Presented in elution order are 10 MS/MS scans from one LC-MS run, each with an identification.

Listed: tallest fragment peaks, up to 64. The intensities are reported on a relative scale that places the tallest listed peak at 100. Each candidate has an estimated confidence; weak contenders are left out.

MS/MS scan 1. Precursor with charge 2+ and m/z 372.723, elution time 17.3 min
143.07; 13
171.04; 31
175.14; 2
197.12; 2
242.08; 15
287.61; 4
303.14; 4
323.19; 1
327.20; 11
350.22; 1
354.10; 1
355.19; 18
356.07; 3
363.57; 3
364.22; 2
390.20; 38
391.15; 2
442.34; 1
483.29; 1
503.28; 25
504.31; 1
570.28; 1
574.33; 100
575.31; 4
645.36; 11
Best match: VAAISQR
Posterior probability: 0.99
PTMs: none
Formula: C31H57N11O10
Bond coverage: 6 of 6
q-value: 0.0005
Precursor neutral mass: 743.431 Da
Peaks accounted for: 143.07 -> a2, 171.04 -> b2, 175.14 -> y1, 242.08 -> b3, 287.61 -> y5++, 303.14 -> y2, 327.20 -> a4, 355.19 -> b4, 356.07 -> b4 isotope, 363.57 -> precursor-H2O++, 390.20 -> y3, 391.15 -> y3 isotope, 503.28 -> y4, 504.31 -> y4 isotope, 570.28 -> b6, 574.33 -> y5, 575.31 -> y5 isotope, 645.36 -> y6

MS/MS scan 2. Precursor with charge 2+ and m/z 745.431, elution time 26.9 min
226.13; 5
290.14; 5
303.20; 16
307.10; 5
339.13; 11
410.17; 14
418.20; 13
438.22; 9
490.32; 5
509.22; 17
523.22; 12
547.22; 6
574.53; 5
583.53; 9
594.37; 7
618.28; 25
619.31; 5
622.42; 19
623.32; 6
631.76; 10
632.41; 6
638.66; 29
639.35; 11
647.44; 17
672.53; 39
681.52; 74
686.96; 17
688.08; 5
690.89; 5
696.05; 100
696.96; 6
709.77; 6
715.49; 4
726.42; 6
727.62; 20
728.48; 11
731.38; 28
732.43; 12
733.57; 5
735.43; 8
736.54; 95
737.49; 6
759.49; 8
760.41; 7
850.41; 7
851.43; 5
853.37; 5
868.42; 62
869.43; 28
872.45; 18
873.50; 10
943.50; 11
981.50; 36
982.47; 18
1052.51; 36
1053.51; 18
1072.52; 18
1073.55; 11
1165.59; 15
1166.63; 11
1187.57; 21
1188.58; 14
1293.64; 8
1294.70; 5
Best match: VPQLAIHLAEDRK
Posterior probability: 0.99
PTMs: none
Formula: C66H112N20O19
Bond coverage: 12 of 12
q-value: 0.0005
Precursor neutral mass: 1488.847 Da
Peaks accounted for: 303.20 -> y2, 307.10 -> b3-H2O, 410.17 -> a4, 418.20 -> y3, 438.22 -> b4, 509.22 -> b5, 547.22 -> y4, 583.53 -> y10++, 618.28 -> y5, 619.31 -> y5 isotope, 622.42 -> b6, 623.32 -> b6 isotope, 647.44 -> y11++, 672.53 -> b12++, 686.96 -> y12-H2O++, 696.05 -> y12++, 731.38 -> y6, 732.43 -> y6 isotope, 736.54 -> precursor-H2O++, 759.49 -> b7, 850.41 -> y7-H2O, 868.42 -> y7, 869.43 -> y7 isotope, 872.45 -> b8, 873.50 -> b8 isotope, 943.50 -> b9, 981.50 -> y8, 982.47 -> y8 isotope, 1052.51 -> y9, 1053.51 -> y9 isotope, 1072.52 -> b10, 1073.55 -> b10 isotope, 1165.59 -> y10, 1166.63 -> y10 isotope, 1187.57 -> b11, 1188.58 -> b11 isotope, 1293.64 -> y11, 1294.70 -> y11 isotope

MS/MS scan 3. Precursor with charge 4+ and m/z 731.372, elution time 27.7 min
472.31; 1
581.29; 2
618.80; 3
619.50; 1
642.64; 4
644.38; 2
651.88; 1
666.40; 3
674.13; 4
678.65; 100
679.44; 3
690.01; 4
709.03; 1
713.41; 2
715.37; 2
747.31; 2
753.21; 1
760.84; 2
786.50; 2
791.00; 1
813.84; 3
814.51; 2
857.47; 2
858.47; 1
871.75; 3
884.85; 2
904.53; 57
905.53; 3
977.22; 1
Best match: LVPSGVLHAATDHPGYAEHIAAAGDAEPR
Posterior probability: 0.90
PTMs: none
Formula: C128H196N38O41
Bond coverage: 5 of 28
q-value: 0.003
Precursor neutral mass: 2921.459 Da
Peaks accounted for: 618.80 -> y12++, 644.38 -> y6, 666.40 -> b7, 857.47 -> y9, 858.47 -> y9 isotope, 904.53 -> y27+++

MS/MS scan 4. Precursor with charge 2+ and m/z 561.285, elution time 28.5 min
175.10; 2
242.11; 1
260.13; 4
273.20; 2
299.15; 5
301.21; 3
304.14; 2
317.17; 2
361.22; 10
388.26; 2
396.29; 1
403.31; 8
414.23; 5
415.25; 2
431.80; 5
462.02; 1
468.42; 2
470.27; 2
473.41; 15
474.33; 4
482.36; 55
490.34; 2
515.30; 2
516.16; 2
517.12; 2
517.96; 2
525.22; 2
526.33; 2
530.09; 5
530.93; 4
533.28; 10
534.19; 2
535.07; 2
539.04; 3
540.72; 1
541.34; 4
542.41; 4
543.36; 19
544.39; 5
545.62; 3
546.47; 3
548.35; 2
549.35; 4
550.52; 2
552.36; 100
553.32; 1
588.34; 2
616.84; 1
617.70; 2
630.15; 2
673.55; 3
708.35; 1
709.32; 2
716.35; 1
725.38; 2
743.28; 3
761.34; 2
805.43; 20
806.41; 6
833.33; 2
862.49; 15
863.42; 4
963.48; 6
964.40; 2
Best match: SATGPFSIGER
Posterior probability: 0.99
PTMs: none
Formula: C48H76N14O17
Bond coverage: 6 of 10
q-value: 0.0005
Precursor neutral mass: 1120.555 Da
Peaks accounted for: 260.13 -> b3, 299.15 -> b4-H2O, 361.22 -> y3, 403.31 -> y7++, 414.23 -> b5, 415.25 -> b5 isotope, 431.80 -> y8++, 473.41 -> y9-H2O++, 474.33 -> y4, 482.36 -> y9++, 533.28 -> a6, 543.36 -> y5-H2O or b6-H2O, 552.36 -> precursor-H2O++, 761.34 -> b8, 805.43 -> y7, 806.41 -> y7 isotope, 862.49 -> y8, 863.42 -> y8 isotope, 963.48 -> y9, 964.40 -> y9 isotope

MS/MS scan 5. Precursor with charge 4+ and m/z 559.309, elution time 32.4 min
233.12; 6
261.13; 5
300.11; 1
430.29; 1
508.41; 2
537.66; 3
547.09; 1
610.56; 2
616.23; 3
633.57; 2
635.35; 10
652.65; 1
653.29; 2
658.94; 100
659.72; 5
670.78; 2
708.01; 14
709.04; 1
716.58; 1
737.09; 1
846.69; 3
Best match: LFAGPRPTELHPFVELTGPR
Posterior probability: 0.90
PTMs: none
Formula: C104H160N28O27
Bond coverage: 6 of 19
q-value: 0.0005
Precursor neutral mass: 2233.207 Da
Peaks accounted for: 233.12 -> a2, 261.13 -> b2, 508.41 -> y9++, 616.23 -> y16+++, 635.35 -> y17+++, 658.94 -> b12++ or y18+++, 708.01 -> y19+++, 846.69 -> b15++

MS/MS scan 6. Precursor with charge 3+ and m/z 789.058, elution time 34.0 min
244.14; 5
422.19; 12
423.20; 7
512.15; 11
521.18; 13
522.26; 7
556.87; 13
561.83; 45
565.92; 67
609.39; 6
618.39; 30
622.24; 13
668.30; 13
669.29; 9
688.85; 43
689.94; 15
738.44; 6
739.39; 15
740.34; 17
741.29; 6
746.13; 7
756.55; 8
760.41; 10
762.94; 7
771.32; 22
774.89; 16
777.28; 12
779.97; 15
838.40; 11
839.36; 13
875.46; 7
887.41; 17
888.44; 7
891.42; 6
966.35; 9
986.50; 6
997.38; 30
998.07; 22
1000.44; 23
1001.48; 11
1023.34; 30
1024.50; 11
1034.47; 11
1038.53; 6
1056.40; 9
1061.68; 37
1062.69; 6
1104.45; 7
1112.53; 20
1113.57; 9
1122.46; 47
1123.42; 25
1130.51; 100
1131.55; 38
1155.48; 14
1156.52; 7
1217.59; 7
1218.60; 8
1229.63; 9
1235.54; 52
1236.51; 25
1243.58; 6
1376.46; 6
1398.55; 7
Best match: QNAYC(+57.02)TEVGVLPGTDFQLQPK
Posterior probability: 0.90
PTMs: carbamidomethylation on C5
Formula: C104H161N27O34S
Bond coverage: 9 of 20
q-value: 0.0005
Precursor neutral mass: 2364.152 Da
Peaks accounted for: 244.14 -> y2, 556.87 -> y10-H2O++, 561.83 -> b10++, 565.92 -> y10++, 618.39 -> b11++, 622.24 -> y11++, 738.44 -> b6, 746.13 -> b14++, 760.41 -> y6, 839.36 -> a7, 875.46 -> y7, 966.35 -> b8, 997.38 -> b18++, 1023.34 -> b9, 1024.50 -> b9 isotope, 1061.68 -> b19++, 1104.45 -> b10-H2O, 1112.53 -> y10-H2O, 1113.57 -> y10-H2O isotope, 1122.46 -> b10, 1123.42 -> b10 isotope, 1130.51 -> y10, 1131.55 -> y10 isotope, 1217.59 -> b11-H2O, 1218.60 -> b11-NH3, 1235.54 -> b11, 1236.51 -> b11 isotope, 1243.58 -> y11

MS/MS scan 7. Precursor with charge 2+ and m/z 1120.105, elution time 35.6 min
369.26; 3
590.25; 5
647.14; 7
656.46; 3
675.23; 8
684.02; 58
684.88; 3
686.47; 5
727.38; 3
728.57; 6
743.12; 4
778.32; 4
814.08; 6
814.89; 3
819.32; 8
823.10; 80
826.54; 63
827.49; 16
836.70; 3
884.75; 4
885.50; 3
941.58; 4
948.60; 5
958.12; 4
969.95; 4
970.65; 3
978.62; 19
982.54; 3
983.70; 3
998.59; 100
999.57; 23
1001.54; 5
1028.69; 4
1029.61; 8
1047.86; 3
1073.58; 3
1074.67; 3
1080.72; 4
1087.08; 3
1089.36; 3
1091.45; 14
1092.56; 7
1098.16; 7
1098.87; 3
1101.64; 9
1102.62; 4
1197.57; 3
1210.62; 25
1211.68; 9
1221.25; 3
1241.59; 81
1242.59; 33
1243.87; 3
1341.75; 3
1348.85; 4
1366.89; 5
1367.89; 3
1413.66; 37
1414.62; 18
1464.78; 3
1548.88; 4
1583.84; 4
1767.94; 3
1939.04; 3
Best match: LAVPVDYDRPDGDVAALALIR
Posterior probability: 0.99
PTMs: none
Formula: C100H163N27O31
Bond coverage: 10 of 20
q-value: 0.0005
Precursor neutral mass: 2238.195 Da
Peaks accounted for: 656.46 -> y6, 684.02 -> y13++, 727.38 -> y7, 823.10 -> y15++, 826.54 -> y8, 827.49 -> y8 isotope, 941.58 -> y9, 978.62 -> y18++, 998.59 -> y10, 999.57 -> y10 isotope, 1001.54 -> a9, 1029.61 -> b9, 1210.62 -> y12, 1211.68 -> y12 isotope, 1241.59 -> b11, 1242.59 -> b11 isotope, 1348.85 -> y13-H2O, 1366.89 -> y13, 1367.89 -> y13 isotope, 1413.66 -> b13, 1414.62 -> b13 isotope, 1464.78 -> y14-NH3, 1583.84 -> b15, 1767.94 -> b17, 1939.04 -> y18-NH3

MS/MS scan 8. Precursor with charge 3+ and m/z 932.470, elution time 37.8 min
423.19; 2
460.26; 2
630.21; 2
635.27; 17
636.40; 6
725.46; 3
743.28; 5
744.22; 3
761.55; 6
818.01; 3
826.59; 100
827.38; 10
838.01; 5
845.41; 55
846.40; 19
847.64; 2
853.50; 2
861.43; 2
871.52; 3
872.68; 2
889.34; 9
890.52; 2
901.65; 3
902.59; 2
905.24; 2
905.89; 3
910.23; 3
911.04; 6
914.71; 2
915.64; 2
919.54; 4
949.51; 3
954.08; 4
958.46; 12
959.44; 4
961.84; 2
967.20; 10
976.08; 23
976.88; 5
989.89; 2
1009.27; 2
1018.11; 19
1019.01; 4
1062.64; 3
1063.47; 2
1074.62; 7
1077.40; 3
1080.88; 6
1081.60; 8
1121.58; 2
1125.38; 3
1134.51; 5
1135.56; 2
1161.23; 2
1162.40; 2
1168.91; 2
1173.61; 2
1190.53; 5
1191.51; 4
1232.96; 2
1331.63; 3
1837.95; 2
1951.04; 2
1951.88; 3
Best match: AFLQSTIGAGQSGLGDNGYIPIPDEFK
Posterior probability: 0.99
PTMs: none
Formula: C126H191N31O41
Bond coverage: 11 of 26
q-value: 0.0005
Precursor neutral mass: 2794.388 Da
Peaks accounted for: 423.19 -> y3, 460.26 -> b4, 635.27 -> y5, 636.40 -> y5 isotope, 761.55 -> b7, 818.01 -> y15++, 838.01 -> b18++, 845.41 -> y7, 846.40 -> y7 isotope, 871.52 -> b9-H2O, 872.68 -> b9-H2O isotope, 889.34 -> b9, 890.52 -> b9 isotope, 919.54 -> b19++, 954.08 -> y18++, 958.46 -> y8, 959.44 -> y8 isotope, 967.20 -> b20-H2O++, 976.08 -> b20++, 1018.11 -> y20++, 1121.58 -> y9, 1125.38 -> y22++, 1331.63 -> b14, 1837.95 -> b19, 1951.04 -> b20

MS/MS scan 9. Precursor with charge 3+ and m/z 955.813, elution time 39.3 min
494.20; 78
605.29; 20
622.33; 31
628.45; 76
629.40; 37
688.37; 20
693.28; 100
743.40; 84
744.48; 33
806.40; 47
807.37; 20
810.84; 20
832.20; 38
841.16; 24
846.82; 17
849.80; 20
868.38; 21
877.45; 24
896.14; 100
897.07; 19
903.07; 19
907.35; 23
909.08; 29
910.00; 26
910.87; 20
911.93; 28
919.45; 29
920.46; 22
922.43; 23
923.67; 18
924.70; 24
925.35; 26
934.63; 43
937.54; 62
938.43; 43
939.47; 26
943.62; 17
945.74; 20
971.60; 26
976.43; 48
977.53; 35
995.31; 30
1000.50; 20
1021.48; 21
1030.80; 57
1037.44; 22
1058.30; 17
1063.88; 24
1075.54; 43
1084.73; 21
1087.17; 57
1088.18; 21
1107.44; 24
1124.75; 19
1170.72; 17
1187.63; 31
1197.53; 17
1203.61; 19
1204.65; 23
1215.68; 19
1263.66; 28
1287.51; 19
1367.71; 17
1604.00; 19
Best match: YLDTEAIAVVQGDGAVSQELIAQGFDR
Posterior probability: 0.90
PTMs: none
Formula: C125H197N33O44
Bond coverage: 8 of 26
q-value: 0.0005
Precursor neutral mass: 2864.417 Da
Peaks accounted for: 494.20 -> y4, 605.29 -> y5-NH3, 622.33 -> y5 or b5, 688.37 -> b13++, 693.28 -> y6 or b6, 743.40 -> b15-H2O++, 806.40 -> y7 or b7, 832.20 -> y16++, 877.45 -> b8, 896.14 -> y17++, 919.45 -> y8, 920.46 -> y8 isotope, 945.74 -> y18++, 976.43 -> b9, 977.53 -> b9 isotope, 995.31 -> y19++, 1021.48 -> b20-H2O++ or y20-H2O++, 1030.80 -> y20++ or b20++, 1075.54 -> b10, 1087.17 -> y21++ or b21++, 1203.61 -> b11, 1263.66 -> y11

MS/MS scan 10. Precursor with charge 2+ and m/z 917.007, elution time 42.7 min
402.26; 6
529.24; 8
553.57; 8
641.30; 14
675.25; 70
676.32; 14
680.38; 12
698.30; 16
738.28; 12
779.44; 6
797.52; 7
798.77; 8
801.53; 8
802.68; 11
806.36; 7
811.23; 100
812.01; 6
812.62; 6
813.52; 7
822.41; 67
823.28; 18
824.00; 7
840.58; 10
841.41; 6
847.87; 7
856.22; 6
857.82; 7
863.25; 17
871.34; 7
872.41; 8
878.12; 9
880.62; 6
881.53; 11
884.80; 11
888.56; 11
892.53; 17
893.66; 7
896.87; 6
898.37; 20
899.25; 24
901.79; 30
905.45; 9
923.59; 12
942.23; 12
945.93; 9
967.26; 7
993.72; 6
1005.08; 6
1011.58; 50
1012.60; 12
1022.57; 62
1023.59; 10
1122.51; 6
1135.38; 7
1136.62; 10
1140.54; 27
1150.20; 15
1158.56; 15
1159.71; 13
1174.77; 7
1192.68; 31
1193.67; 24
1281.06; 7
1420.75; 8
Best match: DLLADIGLVTFPVTSGSK
Posterior probability: 0.90
PTMs: none
Formula: C83H137N19O27
Bond coverage: 7 of 17
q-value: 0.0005
Precursor neutral mass: 1831.999 Da
Peaks accounted for: 641.30 -> b6, 675.25 -> y7, 676.32 -> y7 isotope, 680.38 -> b7-H2O, 698.30 -> b7, 811.23 -> b8, 822.41 -> y8, 823.28 -> y8 isotope, 892.53 -> b9-H2O, 893.66 -> b9-H2O isotope, 905.45 -> y9-H2O, 923.59 -> y9, 1011.58 -> b10, 1012.60 -> b10 isotope, 1022.57 -> y10, 1023.59 -> y10 isotope, 1140.54 -> b11-H2O, 1158.56 -> b11, 1159.71 -> b11 isotope, 1192.68 -> y12, 1193.67 -> y12 isotope, 1420.75 -> y14

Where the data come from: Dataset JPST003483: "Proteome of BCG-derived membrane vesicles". The sample comes from Mycobacterium tuberculosis variant bovis BCG. Recorded for this sample: strain: BCG; material: membrane vesicles; extract: SDS-PAGE in-gel tryptic digest. The protease used was trypsin. Mass spectrometer: LTQ Orbitrap Velos Pro. The fragment scans are low resolution (about ±0.5 m/z).